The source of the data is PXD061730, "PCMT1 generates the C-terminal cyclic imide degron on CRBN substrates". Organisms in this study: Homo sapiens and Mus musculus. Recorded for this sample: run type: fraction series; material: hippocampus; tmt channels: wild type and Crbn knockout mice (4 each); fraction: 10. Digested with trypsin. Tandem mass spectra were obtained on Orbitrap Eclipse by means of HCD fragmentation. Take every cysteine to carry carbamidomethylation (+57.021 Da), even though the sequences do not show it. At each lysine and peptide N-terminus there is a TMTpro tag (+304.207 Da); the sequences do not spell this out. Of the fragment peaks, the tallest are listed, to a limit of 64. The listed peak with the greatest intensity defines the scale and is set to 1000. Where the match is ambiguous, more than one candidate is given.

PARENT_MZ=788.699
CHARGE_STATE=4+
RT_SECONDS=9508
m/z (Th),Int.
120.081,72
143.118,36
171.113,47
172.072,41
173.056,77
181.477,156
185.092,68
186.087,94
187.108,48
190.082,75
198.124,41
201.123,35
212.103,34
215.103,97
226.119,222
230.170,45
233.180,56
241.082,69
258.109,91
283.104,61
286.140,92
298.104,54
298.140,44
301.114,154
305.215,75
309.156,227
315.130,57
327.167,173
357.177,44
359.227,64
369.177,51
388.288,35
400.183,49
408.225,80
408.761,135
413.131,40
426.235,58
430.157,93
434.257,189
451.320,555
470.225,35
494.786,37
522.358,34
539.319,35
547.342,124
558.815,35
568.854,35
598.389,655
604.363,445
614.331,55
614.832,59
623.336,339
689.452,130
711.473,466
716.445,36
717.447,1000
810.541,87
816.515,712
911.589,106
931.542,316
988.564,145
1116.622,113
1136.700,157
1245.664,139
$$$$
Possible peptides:
- ELGLVDGQELAVADVTTPQTVLFK (0.99)
Modifications: only the fixed ones; Calculated monoisotopic mass: 3150.7673 Da; Intensity explained: 81%; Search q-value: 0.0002; Precursor neutral mass: 3150.767 Da
Assignments: b4 = 717.447 | b5 = 816.515 | y2 = 598.389 | y1 = 451.320 | y3 = 711.473 | b3 = 604.363 | b6 = 931.542 | int(TPQ-H2O) = 309.156 | int(PQ) = 226.119 | b1 = 434.257 | int(TPQ) = 327.167 | y7 = 1136.700 | int(DGQ) = 301.114 | b7 = 988.564 | b9 = 1245.664 | a4 = 689.452 | b2 = 547.342 | b8 = 1116.622 | y5 = 911.589 | int(VD) = 215.103 | int(GQ) = 186.087 | int(DGQE) = 430.157 | int(VAD) = 286.140 | int(QE) = 258.109 | y4 = 810.541 | int(DG) = 173.056 | intact tag = 305.215 | immonium F = 120.081 | int(PQTV) = 426.235 | int(GQE) = 315.130 | int(VDGQ) = 400.183 | int(VD-CO) = 187.108 | int(LG) = 171.113 | int(AVAD) = 357.177 | int(PQ-CO) = 198.124 | int(LG-CO) = 143.118 | int(VT) = 201.123 | y7++ = 568.854 | int(PQTVL) = 539.319